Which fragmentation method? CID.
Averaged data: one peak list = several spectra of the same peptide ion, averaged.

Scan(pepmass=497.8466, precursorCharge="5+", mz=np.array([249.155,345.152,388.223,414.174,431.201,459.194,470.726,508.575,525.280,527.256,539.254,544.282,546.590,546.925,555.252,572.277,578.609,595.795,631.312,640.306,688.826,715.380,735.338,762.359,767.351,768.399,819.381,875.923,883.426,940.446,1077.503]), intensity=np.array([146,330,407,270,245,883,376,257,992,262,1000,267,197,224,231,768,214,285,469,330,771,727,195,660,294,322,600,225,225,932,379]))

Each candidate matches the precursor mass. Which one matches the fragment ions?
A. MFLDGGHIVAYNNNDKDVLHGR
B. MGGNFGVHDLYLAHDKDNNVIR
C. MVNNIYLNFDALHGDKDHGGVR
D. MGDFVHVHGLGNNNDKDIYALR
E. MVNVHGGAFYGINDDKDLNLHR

Candidate C. Matched b and y fragment ions: 1 for A, 0 for B, 21 for C, 0 for D and 1 for E.

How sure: 99%
Peaks accounted for:
- y4, 388.223
- y5 +H, 525.280
- y6 +D, 640.306
- y7 +K, 768.399
- y8 +D, 883.426
- y9 +G, 940.446
- y9++, 470.726
- y10 +H, 1077.503
- y10++, 539.254
- y11++ +L, 595.795
- y12++ +A, 631.312
- y13++ +D, 688.826
- y14++ +F, 762.359
- y14+++, 508.575
- y15++ +N, 819.381
- y15+++, 546.590
- y16++ +L, 875.923
- b3 +MVN, 345.152
- b4 +N, 459.194
- b5 +I, 572.277
- b6 +Y, 735.338
- b5-NH3, 555.252
- a4, 431.201
- a5, 544.282
- y15+++ isotope, 546.925